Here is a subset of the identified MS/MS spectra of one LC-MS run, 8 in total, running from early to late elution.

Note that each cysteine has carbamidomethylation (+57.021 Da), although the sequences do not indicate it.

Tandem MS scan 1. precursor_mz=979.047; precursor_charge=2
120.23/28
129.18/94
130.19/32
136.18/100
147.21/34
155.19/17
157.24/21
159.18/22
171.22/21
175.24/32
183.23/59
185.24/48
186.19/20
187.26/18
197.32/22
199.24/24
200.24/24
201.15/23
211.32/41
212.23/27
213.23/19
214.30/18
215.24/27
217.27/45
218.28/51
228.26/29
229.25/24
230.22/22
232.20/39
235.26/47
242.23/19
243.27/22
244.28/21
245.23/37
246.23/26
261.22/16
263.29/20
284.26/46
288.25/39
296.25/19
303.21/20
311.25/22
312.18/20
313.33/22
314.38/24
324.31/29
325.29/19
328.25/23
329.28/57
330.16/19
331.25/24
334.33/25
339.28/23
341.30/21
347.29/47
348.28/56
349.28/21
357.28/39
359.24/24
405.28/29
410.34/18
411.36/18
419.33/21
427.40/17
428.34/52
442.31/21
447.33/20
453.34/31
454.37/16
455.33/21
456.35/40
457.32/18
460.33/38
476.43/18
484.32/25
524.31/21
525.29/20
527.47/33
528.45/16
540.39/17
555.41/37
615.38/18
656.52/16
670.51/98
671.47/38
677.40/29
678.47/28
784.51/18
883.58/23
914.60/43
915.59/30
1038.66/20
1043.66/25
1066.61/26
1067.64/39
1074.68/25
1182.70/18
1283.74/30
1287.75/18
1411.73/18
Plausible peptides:
1) KLDVVTQVCPFPLIEAK	99%
Formula: C90H149N21O25S
Bonds covered: 13 of 16
From protein: Putative sulfur carrier protein TsuB (tsuB, P33014)
Protein's organism: Escherichia coli
Observed mass: 1956.079 Da
Residues whose order the peaks leave open: K1-L2, P10-F11, P12-L13
Assigned peaks: 670.51 -> y6; 129.18 -> y1-H2O; 329.28 -> a3; 428.34 -> a4; 218.28 -> y2; 347.29 -> y3; 914.60 -> y8; 456.35 -> b4; 357.28 -> b3; 460.33 -> y4; 671.47 -> y6 isotope; 555.41 -> b5; 147.21 -> y1; 1283.74 -> y11-H2O; 915.59 -> y8 isotope; 120.23 -> immonium F; 1043.66 -> b9; 1074.68 -> y9; 200.24 -> y2-H2O; 339.28 -> b3-H2O; 883.58 -> b8; 442.31 -> y4-H2O or b8++; 242.23 -> b2; 784.51 -> b7; 1287.75 -> b11; 656.52 -> b6

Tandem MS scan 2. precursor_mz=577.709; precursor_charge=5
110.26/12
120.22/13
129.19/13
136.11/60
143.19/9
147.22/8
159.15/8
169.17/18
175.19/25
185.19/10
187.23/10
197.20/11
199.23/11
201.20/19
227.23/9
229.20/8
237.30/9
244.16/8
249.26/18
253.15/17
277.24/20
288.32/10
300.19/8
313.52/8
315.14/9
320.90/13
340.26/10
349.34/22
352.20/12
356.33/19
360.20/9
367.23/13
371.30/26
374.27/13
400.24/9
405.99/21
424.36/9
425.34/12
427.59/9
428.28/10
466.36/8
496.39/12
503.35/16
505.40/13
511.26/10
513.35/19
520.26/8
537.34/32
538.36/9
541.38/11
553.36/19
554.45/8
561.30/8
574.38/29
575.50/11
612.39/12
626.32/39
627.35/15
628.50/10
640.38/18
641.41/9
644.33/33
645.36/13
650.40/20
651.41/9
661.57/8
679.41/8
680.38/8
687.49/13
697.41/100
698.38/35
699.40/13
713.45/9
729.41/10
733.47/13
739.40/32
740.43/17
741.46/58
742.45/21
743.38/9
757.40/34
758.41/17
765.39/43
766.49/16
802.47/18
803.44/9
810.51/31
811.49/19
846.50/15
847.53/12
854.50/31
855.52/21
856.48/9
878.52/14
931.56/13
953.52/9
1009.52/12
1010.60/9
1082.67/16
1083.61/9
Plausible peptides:
1) EYVHDIPVYLIVHDNPGLLGSGAHLR	99%
Formula: C132H202N36O37
Bonds covered: 12 of 25
From protein: Glucokinase (glk, P0A6V9)
Protein's organism: Escherichia coli
Observed mass: 2883.509 Da
Residues whose order the peaks leave open: E1-D5, Y9-L18
Assigned peaks: 697.41 -> y7; 136.11 -> immonium Y; 626.32 -> b5-H2O; 698.38 -> y7 isotope; 757.40 -> b6; 644.33 -> b5; 739.40 -> b6-H2O; 854.50 -> b7; 810.51 -> y8; 175.19 -> y1; 855.52 -> b7 isotope; 811.49 -> y8 isotope; 553.36 -> y5; 640.38 -> y6; 740.43 -> b6-H2O isotope; 758.41 -> b6 isotope; 627.35 -> b5-H2O isotope; 645.36 -> b5 isotope; 496.39 -> y4; 425.34 -> y3; 110.26 -> immonium H; 288.32 -> y2; 511.26 -> b4-H2O; 641.41 -> y6 isotope; 953.52 -> b8; 679.41 -> y7-H2O; 554.45 -> y5 isotope

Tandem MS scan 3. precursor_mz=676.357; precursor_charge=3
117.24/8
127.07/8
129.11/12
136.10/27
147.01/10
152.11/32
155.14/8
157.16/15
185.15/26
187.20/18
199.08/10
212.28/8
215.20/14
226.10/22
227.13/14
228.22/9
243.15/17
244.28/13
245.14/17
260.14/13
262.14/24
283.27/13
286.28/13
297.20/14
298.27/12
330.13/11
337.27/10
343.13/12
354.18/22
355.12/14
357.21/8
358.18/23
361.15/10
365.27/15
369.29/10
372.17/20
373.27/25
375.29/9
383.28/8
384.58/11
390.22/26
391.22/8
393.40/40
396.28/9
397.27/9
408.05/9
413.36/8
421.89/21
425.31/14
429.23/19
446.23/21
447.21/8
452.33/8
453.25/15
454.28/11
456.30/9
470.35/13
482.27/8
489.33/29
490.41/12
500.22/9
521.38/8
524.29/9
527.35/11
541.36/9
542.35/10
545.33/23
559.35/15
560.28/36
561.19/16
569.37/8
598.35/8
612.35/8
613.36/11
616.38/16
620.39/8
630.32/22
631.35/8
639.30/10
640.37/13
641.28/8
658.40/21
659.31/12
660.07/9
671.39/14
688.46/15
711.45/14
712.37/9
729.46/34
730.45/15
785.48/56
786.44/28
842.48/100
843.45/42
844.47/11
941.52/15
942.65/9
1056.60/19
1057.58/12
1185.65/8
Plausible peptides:
1) VCTLALALEDVGPQAVQDK	99%
Formula: C87H147N23O30S
Bonds covered: 14 of 18
From protein: Glutaminase 1 (glsA1, Q8XD23)
Protein's organism: Escherichia coli
Observed mass: 2026.049 Da
Residues whose order the peaks leave open: V1-C2, L4-A5, L8-E9, V11-G12
Assigned peaks: 842.48 -> y8 or b8; 785.48 -> y7; 393.40 -> y7++; 560.28 -> y5; 729.46 -> b7; 489.33 -> y4; 786.44 -> y7 isotope; 390.22 -> y3; 262.14 -> y2; 545.33 -> b5; 421.89 -> y8++ or b8++; 658.40 -> b6; 1056.60 -> y10; 245.14 -> y2-NH3 or y4++; 561.19 -> y5 isotope; 730.45 -> b7 isotope; 941.52 -> y9; 688.46 -> y6; 671.39 -> y6-NH3; 711.45 -> b7-H2O; 640.37 -> b6-H2O; 260.14 -> b2; 129.11 -> y1-H2O; 1057.58 -> y10 isotope; 490.41 -> y4 isotope; 659.31 -> b6 isotope; 527.35 -> b5-H2O; 147.01 -> y1; 361.15 -> b3; 542.35 -> y5-H2O; 456.30 -> b4-H2O; 942.65 -> y9 isotope; 391.22 -> y3 isotope

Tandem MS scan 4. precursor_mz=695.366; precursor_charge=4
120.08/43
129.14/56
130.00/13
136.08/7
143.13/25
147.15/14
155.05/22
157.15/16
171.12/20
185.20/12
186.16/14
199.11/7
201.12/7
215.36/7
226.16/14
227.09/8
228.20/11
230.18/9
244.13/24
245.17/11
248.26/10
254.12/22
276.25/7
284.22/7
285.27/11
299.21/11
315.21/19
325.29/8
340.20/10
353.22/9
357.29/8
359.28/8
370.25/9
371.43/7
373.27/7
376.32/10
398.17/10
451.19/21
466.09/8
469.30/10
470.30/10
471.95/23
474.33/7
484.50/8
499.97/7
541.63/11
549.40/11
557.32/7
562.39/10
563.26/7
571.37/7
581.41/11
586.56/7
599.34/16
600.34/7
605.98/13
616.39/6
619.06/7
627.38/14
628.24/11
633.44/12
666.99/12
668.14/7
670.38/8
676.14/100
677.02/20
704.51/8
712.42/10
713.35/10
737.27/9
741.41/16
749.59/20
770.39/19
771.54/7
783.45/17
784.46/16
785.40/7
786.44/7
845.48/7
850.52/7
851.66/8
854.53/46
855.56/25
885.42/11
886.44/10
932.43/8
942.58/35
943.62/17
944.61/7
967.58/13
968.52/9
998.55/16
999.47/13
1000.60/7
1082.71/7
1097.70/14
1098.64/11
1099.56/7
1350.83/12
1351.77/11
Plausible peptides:
1) LGQHYLAALNEAFPGVVLDHAWQTK	99%
Formula: C129H192N34O35
Bonds covered: 20 of 24
From protein: Formate hydrogenlyase subunit 5 (hycE, P16431)
Protein's organism: Escherichia coli
Observed mass: 2777.435 Da
Residues whose order the peaks leave open: L1-G2, H4-Y5, N10-E11, G15-V16
Assigned peaks: 676.14 -> y12++; 129.14 -> y1-H2O; 854.53 -> b8; 120.08 -> immonium F; 855.56 -> b8 isotope; 143.13 -> a2; 749.59 -> y13++; 171.12 -> b2; 770.39 -> y6; 783.45 -> b7; 998.55 -> y8; 599.34 -> b5; 1097.70 -> y9; 627.38 -> y11++; 147.15 -> y1; 605.98 -> b11++; 999.47 -> y8 isotope; 967.58 -> b9; 666.99 -> y12-H2O++; 1350.83 -> y12; 633.44 -> y5; 885.42 -> y7; 581.41 -> b5-H2O; 1098.64 -> y9 isotope; 299.21 -> b3; 1351.77 -> y12 isotope; 549.40 -> y9++; 562.39 -> y4; 712.42 -> b6; 376.32 -> y3; 248.26 -> y2; 968.52 -> b9 isotope; 230.18 -> y2-H2O; 484.50 -> b9++; 571.37 -> a5; 600.34 -> b5 isotope; 771.54 -> y6 isotope; 136.08 -> immonium Y; 616.39 -> y5-NH3

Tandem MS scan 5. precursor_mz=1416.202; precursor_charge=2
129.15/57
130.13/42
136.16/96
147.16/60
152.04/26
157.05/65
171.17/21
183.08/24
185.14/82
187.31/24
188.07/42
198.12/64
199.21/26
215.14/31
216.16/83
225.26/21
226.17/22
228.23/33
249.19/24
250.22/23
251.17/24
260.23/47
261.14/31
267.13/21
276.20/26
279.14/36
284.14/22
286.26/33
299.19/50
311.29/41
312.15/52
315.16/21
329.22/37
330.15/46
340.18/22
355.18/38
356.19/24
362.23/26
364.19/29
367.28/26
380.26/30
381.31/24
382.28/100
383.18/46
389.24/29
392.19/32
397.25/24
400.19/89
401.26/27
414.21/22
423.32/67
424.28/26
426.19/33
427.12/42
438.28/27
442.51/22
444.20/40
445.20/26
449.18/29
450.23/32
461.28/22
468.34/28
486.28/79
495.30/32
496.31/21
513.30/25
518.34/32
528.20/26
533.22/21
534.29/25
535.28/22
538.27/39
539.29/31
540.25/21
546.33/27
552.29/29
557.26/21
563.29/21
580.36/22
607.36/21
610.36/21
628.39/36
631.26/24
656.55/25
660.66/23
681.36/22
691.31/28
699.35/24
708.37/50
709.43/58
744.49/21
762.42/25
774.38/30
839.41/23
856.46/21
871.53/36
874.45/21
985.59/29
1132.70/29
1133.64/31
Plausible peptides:
1) ALNTLDYTVGTLGNHEFNYGLDYLK	99%
Formula: C129H191N31O41
Bonds covered: 12 of 24
From protein: 2',3'-cyclic-nucleotide 2'-phosphodiesterase/3'-nucleotidase (cpdB, P08331)
Protein's organism: Escherichia coli
Observed mass: 2830.389 Da
Residues whose order the peaks leave open: A1-L2, Y7-F17, G20-L21
Assigned peaks: 136.16 -> immonium Y; 400.19 -> b4; 185.14 -> b2; 423.32 -> y3; 157.05 -> a2; 147.16 -> y1; 129.15 -> y1-H2O; 708.37 -> y6; 299.19 -> b3; 260.23 -> y2; 538.27 -> y4; 871.53 -> y7; 628.39 -> b6; 495.30 -> b5-H2O; 774.38 -> b7-NH3; 1132.70 -> y9 or b11-NH3; 985.59 -> y8; 401.26 -> b4 isotope; 424.28 -> y3 isotope; 513.30 -> b5; 610.36 -> b6-H2O; 874.45 -> b8-H2O

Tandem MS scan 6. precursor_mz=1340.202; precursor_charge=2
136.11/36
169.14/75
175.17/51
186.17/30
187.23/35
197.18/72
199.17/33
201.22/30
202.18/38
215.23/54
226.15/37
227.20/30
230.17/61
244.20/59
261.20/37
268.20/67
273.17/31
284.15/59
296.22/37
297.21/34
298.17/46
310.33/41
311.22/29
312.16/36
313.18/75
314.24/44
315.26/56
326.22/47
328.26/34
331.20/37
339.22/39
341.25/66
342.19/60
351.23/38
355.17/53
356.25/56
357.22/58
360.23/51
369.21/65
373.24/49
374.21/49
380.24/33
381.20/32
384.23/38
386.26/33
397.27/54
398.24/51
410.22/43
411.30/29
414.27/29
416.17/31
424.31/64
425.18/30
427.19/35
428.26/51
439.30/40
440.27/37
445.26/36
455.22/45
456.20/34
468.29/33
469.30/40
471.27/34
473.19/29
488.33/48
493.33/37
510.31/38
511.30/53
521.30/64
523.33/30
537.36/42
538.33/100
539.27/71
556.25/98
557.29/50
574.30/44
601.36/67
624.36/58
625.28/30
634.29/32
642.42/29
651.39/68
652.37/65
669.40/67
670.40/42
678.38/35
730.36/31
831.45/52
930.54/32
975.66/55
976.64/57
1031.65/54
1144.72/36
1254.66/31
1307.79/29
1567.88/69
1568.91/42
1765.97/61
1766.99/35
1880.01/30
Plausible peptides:
1) SANSLTLINPTPYYLTVTELNAGAR	99%
Formula: C119H191N31O39
Bonds covered: 16 of 24
From protein: Molecular chaperone FimC (fimC, A0A9Q6ZQD1)
Protein's organism: Escherichia coli
Observed mass: 2678.389 Da
Residues whose order the peaks leave open: S1-N3, P10-T11, P12-Y13, N21-A24
Assigned peaks: 556.25 -> b6-H2O; 1567.88 -> y14; 601.36 -> y6; 669.40 -> b7-H2O; 1765.97 -> y16; 356.25 -> y4-H2O; 1031.65 -> y10; 831.45 -> y8; 360.23 -> b4; 175.17 -> y1; 488.33 -> y5; 455.22 -> b5-H2O; 574.30 -> b6; 1568.91 -> y14 isotope; 1144.72 -> y11; 136.11 -> immonium Y; 1766.99 -> y16 isotope; 930.54 -> y9; 730.36 -> y7; 273.17 -> b3; 1880.01 -> y17; 473.19 -> b5; 1307.79 -> y12

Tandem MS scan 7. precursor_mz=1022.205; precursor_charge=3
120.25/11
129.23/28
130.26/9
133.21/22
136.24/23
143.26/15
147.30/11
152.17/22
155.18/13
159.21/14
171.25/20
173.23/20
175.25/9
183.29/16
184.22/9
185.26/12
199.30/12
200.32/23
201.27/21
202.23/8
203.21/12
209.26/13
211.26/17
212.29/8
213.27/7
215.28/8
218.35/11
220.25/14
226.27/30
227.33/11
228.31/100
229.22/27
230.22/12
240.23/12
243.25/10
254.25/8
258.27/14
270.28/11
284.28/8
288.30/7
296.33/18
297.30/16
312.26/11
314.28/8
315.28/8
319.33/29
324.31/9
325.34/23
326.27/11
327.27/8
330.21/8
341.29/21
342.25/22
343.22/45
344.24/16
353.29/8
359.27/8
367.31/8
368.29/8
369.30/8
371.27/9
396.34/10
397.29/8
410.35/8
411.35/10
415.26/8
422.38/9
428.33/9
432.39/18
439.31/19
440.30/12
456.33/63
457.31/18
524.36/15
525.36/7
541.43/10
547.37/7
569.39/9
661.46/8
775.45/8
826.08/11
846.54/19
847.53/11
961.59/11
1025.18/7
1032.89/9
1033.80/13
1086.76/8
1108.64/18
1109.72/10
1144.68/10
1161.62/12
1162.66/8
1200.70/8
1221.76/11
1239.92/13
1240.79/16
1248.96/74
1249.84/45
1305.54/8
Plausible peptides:
1) INLDIPGAVAQALREDLGGTVDANNDITAK	99%
Formula: C130H218N38O47
Bonds covered: 15 of 29
From protein: Nicotinate-nucleotide pyrophosphorylase [carboxylating] (nadC, P30011)
Protein's organism: Escherichia coli
Observed mass: 3063.593 Da
Residues whose order the peaks leave open: I1-N2, P6-V9, A10-G19, T20-V21
Assigned peaks: 228.31 -> b2; 1248.96 -> y25++; 456.33 -> b4; 319.33 -> y3; 129.23 -> y1-H2O; 200.32 -> a2 or y2-H2O; 341.29 -> b3; 439.31 -> b4-NH3; 846.54 -> y8; 457.31 -> b4 isotope; 432.39 -> y4; 1161.62 -> y11; 961.59 -> y9; 218.35 -> y2; 847.53 -> y8 isotope; 147.30 -> y1; 541.43 -> a5; 1144.68 -> y11-NH3; 428.33 -> a4; 324.31 -> b3-NH3; 569.39 -> b5; 661.46 -> y6; 775.45 -> y7; 1086.76 -> y21++; 1305.54 -> y26++; 547.37 -> y5

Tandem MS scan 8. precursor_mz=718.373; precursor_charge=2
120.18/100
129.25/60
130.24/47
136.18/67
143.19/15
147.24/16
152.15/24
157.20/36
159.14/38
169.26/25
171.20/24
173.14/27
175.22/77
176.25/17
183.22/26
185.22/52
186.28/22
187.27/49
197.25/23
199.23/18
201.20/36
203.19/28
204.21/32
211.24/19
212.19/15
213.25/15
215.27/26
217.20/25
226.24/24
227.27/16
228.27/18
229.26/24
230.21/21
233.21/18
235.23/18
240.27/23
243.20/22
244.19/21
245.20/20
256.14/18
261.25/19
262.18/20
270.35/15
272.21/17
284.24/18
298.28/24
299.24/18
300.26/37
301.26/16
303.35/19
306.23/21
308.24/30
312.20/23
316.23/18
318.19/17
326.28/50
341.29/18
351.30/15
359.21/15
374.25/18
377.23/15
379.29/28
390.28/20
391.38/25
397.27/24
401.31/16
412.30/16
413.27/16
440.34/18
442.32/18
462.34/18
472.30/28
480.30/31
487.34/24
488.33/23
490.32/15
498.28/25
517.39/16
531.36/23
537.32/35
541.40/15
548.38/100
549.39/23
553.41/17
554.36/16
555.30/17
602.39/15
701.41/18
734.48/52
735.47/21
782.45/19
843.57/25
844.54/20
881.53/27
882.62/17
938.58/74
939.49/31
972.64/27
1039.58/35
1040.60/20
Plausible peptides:
1) [-17.0265]-QLTATGFWPLYR	99%
Formula: C70H98N16O17
Bonds covered: 7 of 11
From protein: Probable pyruvate-flavodoxin oxidoreductase (ydbK, P52647)
Protein's organism: Escherichia coli
Observed mass: 1434.731 Da
Residues whose order the peaks leave open: Q1-T3, P9-Y11
Assigned peaks: 120.18 -> immonium F; 548.38 -> y4; 175.22 -> y1; 938.58 -> y7; 136.18 -> immonium Y; 734.48 -> y5; 326.28 -> b3; 159.14 -> immonium W; 157.20 -> y1-H2O; 537.32 -> b6-H2O; 1039.58 -> y8; 480.30 -> b5-H2O; 939.49 -> y7 isotope; 308.24 -> b3-H2O; 379.29 -> b4-H2O; 881.53 -> y6; 498.28 -> b5; 298.28 -> a3; 397.27 -> b4; 531.36 -> y4-NH3; 549.39 -> y4 isotope; 197.25 -> a2; 735.47 -> y5 isotope; 1040.60 -> y8 isotope; 882.62 -> y6 isotope; 555.30 -> b6

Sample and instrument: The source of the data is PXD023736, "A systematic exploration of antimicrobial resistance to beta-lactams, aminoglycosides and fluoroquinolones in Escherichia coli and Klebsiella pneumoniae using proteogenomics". Taxonomy: Escherichia coli. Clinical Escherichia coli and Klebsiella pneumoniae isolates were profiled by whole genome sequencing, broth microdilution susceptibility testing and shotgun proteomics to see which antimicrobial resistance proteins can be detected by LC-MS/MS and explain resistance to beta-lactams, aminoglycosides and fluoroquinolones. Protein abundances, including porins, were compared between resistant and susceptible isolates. Conditions of this sample: material: cell pellet; medium: Mueller-Hinton II broth; time: overnight culture. Cleaved with trypsin. Acquisition details: instrument Orbitrap Fusion Lumos, fragmentation HCD. MS2 resolution: low (0.5 m/z tolerance).